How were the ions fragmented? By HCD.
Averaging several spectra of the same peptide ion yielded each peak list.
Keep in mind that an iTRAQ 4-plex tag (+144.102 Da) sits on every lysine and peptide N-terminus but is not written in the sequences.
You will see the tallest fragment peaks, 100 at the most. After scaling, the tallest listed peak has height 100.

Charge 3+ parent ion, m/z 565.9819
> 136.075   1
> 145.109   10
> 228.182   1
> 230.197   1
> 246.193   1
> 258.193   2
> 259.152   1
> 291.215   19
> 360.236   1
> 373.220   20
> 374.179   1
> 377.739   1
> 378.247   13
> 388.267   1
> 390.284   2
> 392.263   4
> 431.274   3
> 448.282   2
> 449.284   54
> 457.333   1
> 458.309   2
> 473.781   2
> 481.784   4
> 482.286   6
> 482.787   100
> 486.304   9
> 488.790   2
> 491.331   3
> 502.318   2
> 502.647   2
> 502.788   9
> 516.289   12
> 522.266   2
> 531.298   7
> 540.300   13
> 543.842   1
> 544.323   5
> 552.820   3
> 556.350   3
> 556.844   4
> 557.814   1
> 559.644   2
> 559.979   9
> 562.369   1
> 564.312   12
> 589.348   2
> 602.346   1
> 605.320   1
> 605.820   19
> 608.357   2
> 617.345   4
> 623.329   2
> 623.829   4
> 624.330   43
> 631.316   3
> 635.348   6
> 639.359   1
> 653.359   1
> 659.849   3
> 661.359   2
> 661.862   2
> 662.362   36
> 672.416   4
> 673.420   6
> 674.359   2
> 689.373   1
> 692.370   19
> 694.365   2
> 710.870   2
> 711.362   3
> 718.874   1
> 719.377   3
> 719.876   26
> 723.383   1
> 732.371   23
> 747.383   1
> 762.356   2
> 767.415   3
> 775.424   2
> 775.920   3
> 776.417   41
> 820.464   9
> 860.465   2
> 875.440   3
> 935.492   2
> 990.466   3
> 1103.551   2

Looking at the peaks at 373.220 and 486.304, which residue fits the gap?
Between the peaks lies a gap of 113.084, matching leucine or isoleucine (L/I), for which the residue mass is 113.084.

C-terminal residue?
Lysine, i.e. K.

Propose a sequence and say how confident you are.
IDLMDKGADASK
How sure: firm, 99%

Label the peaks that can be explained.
[(291.22, "y1"), (378.25, "y2"), (449.28, "y3"), (564.31, "y4"), (635.35, "y5"), (692.37, "y6"), (482.79, "y7 2+"), (540.30, "y8 2+"), (605.82, "y9 2+"), (662.36, "y10 2+"), (719.88, "y11 2+"), (258.19, "b1"), (373.22, "b2"), (486.30, "b3"), (617.35, "b4"), (732.37, "b5"), (502.79, "b6 2+"), (531.30, "b7 2+"), (624.33, "b9 2+"), (659.85, "b10 2+"), (360.24, "y2-H2O"), (431.27, "y3-H2O"), (674.36, "y6-H2O"), (473.78, "y7-H2O 2+"), (653.36, "y10-H2O 2+"), (710.87, "y11-H2O 2+"), (711.36, "y11-NH3 2+"), (557.81, "b8-H2O 2+"), (694.37, "b11-H2O 2+"), (230.20, "a1"), (458.31, "a3"), (589.35, "a4"), (559.98, "precursor-H2O 3+"), (516.29, "int DKGA"), (145.11, "tag ion")]

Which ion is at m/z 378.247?
The signal at m/z 378.247 corresponds to y2, namely the last 2 residues (SK), charge 1+.